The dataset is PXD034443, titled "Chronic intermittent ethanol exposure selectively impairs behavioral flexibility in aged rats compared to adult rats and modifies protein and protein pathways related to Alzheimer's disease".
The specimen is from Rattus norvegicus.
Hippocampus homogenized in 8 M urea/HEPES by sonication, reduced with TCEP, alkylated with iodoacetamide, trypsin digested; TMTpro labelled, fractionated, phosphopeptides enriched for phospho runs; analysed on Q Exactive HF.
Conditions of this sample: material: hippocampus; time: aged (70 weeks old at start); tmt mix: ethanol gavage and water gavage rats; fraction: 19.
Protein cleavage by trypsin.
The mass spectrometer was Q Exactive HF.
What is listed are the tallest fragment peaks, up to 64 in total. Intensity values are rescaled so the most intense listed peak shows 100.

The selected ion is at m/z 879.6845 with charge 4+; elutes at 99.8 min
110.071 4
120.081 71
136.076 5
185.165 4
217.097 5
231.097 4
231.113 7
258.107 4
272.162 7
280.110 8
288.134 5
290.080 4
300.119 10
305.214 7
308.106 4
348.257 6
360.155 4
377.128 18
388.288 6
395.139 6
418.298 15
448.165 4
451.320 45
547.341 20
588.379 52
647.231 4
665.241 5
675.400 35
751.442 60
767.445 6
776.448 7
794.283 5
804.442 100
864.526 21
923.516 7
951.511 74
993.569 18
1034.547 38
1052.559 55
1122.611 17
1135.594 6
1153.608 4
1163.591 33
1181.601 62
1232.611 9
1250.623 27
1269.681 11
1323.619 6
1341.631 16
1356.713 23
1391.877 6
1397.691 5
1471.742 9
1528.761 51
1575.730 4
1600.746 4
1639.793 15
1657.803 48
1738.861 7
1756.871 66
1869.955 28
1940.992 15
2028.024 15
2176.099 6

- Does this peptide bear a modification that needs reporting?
  Yes, as follows: a TMTpro tag on the N-terminus, carbamidomethylation on C8 and a TMTpro tag on K24.

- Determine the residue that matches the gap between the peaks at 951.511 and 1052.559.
  The separation is 101.048, consistent with threonine (T) at residue mass 101.048.

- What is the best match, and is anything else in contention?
  [TMTpro]-LEQEFTEC[Carbamidomethyl]FSAIVEGDSFEEIYHK[TMTpro]
Chance of being right: 99%

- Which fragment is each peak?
  110.071 -> imm H, 120.081 -> imm F, 136.076 -> imm Y, 231.097 -> TE internal, 258.107 -> EQ internal, 272.162 -> SAI internal, 280.110 -> C[Carbamidomethyl]F-CO internal, 290.080 -> EC[Carbamidomethyl] internal, 305.214 -> intact tag, 308.106 -> C[Carbamidomethyl]F internal, 377.128 -> C[Carbamidomethyl]FS-H2O internal, 395.139 -> C[Carbamidomethyl]FS internal, 418.298 -> b1, 451.320 -> y1, 547.341 -> b2, 588.379 -> y2, 675.400 -> b3, 751.442 -> y3, 776.448 -> a4, 804.442 -> b4, 864.526 -> y4, 923.516 -> a5, 951.511 -> b5, 993.569 -> y5, 1034.547 -> b6-H2O, 1052.559 -> b6, 1122.611 -> y6, 1153.608 -> a7, 1163.591 -> b7-H2O, 1181.601 -> b7, 1269.681 -> y7, 1323.619 -> b8-H2O, 1341.631 -> b8, 1356.713 -> y8, 1471.742 -> y9, 1528.761 -> y10, 1575.730 -> b10, 1639.793 -> y11-H2O, 1657.803 -> y11, 1738.861 -> y12-H2O, 1756.871 -> y12, 1869.955 -> y13, 1940.992 -> y14, 2028.024 -> y15

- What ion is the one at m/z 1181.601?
  m/z 1181.601 = b7; the first 7 residues (LEQEFTE), charge 1+.

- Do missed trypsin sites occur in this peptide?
  Zero.